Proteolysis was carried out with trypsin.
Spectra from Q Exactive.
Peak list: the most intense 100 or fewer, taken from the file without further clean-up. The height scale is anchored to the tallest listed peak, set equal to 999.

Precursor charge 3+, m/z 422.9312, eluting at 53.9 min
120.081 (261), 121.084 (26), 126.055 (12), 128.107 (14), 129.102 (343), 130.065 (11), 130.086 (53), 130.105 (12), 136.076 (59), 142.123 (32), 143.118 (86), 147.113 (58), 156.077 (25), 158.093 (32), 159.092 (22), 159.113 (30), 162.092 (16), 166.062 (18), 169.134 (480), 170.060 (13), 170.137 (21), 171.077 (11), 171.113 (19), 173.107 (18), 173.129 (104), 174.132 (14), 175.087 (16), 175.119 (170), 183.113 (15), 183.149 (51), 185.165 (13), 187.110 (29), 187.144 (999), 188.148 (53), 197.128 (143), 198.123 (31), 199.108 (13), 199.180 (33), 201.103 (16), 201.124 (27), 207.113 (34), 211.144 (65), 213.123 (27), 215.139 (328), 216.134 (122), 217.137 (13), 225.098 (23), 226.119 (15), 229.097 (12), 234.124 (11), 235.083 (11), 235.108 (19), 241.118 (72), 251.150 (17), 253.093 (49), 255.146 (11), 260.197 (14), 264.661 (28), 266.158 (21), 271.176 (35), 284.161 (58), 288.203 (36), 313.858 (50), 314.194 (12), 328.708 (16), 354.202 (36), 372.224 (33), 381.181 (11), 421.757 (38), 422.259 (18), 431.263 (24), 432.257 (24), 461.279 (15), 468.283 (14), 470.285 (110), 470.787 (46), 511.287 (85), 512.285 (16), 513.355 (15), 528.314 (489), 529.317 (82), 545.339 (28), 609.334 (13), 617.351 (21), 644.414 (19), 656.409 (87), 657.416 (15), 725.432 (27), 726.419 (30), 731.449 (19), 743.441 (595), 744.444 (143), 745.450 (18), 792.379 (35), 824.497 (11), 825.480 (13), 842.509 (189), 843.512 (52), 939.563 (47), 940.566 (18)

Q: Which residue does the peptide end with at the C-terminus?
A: R, that is, arginine.

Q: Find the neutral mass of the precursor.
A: A neutral mass of 1265.772 Da follows from (m/z − 1.00728) × 3.

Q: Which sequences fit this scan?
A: TLLPVSKPE[Methyl]IR (prob. 90%)

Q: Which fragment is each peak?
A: y1 at 175.119; y2 at 288.203; y3 at 431.263; y3(2+) at 216.134; y4 at 528.314; y4(2+) at 264.661; y5 at 656.409; y5(2+) at 328.708; y6 at 743.441; y6(2+) at 372.224; y7 at 842.509; y8 at 939.563; y8(2+) at 470.285; y8(3+) at 313.858; b2 at 215.139; y1-NH3 at 158.093; y2-NH3 at 271.176; y4-NH3 at 511.287; y6-H2O at 725.432; y6-NH3 at 726.419; y7-H2O at 824.497; y7-NH3 at 825.480; y8-H2O(2+) at 461.279; b2-H2O at 197.128; a2 at 187.144; int(VS-CO) at 159.113; int(LP-CO) at 183.149; int(VS) at 187.110; int(LP) at 211.144; int(PE[Methyl]-CO) at 213.123; int(PE[Methyl]) at 241.118; int(PVS) at 284.161; int(PE[Methyl]I) at 354.202; a2 13C at 188.148; y8(3+) 13C at 314.194; y8(2+) 13C at 470.787; y4 13C at 529.317; y5 13C at 657.416; y6 13C at 744.444; y6 13C2 at 745.450; y7 13C at 843.512; y8 13C at 940.566